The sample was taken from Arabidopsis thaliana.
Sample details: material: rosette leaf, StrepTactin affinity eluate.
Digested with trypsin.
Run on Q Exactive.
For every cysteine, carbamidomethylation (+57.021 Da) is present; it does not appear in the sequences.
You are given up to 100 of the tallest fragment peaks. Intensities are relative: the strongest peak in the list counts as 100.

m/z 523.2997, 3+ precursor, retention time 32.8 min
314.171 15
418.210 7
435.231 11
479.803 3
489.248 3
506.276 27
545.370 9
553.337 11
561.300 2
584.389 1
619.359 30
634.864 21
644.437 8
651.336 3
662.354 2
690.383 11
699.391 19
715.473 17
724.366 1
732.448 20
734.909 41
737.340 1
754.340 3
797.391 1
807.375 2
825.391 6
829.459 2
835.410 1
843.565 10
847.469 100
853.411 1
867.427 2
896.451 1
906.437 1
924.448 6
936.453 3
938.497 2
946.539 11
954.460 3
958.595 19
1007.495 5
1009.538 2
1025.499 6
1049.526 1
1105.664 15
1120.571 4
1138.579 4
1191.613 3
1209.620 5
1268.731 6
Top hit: VAEYFDKAVTIALK (prob. 99%)
Modified residues: none
Calculated mass: 1566.8657 Da
Explained intensity: 41%
Bond coverage: 9 of 13
Observed mass: 1566.877 Da
Residues whose order the peaks leave open: T10-K14
Peak identities: 545.370: y5, 644.437: y6, 715.473: y7, 843.565: y8, 958.595: y9, 479.803: y9++, 1105.664: y10, 553.337: y10++, 1268.731: y11, 634.864: y11++, 699.391: y12++, 734.909: y13++, 853.411: b7, 924.448: b8, 690.383: y12-H2O++, 835.410: b7-H2O, 906.437: b8-H2O, 896.451: a8